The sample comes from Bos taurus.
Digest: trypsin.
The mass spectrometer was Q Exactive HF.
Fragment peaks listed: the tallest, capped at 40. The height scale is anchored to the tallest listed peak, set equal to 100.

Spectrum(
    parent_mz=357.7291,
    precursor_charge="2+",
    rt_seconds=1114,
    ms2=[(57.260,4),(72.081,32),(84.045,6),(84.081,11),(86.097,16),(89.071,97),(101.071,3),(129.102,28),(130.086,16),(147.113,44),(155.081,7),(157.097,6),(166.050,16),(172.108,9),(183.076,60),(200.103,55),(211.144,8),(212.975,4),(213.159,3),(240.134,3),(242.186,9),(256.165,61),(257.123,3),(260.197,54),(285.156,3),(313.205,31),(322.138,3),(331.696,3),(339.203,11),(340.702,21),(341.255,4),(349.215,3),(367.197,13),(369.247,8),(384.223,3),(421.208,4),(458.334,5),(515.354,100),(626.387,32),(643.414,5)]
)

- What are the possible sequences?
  {"AQGVVLK": 0.95}

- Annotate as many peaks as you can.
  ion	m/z
imm(V)	72.081
imm(Q-NH3)	84.045
imm(K-NH3)	84.081
imm(L/I)	86.097
imm(Q)	101.071
y1-H2O	129.102
y1-NH3	130.086
y1	147.113
internal GV	157.097
a2	172.108
b2-NH3	183.076
b2	200.103
internal VL	213.159
y2-H2O	242.186
internal GVV	256.165
b3	257.123
y2	260.197
internal QGV	285.156
y3-H2O	341.255
parent-NH3 2+	349.215
internal GVVL	369.247
internal QGVV	384.223
y4	458.334
y5	515.354
y6-NH3	626.387
y6	643.414

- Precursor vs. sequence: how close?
  Calc. m/z 357.7291, error +0.1 ppm.

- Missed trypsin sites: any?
  No missed cleavages.

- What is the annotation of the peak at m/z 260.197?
  The peak at m/z 260.197 is y2: the last 2 residues (LK), charge 1+.

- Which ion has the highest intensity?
  The identity of the m/z 515.354 peak is y5: the last 5 residues (GVVLK), charge 1+.